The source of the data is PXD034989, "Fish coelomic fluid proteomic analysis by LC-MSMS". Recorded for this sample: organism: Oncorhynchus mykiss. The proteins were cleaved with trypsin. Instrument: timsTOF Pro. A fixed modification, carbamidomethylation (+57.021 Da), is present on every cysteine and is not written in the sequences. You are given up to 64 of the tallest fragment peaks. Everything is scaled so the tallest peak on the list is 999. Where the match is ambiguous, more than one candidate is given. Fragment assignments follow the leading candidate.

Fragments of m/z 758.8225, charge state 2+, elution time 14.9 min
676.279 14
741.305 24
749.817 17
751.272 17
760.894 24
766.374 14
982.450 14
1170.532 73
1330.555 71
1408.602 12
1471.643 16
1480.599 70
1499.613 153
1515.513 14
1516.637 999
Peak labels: {"y6": 766.37, "y8": 982.45, "y10": 1170.53, "y11": 1330.56, "b6": 751.27, "precursor-H2O²⁺": 749.82, "precursor": 1516.64}
Peptide matches:
* WCSTTDNFDKDK (confidence 90%)
Modifications: only the fixed ones
Calculated mass: 1515.6300 Da
Backbone bonds with an ion: 4 of 11
Observed mass: 1515.630 Da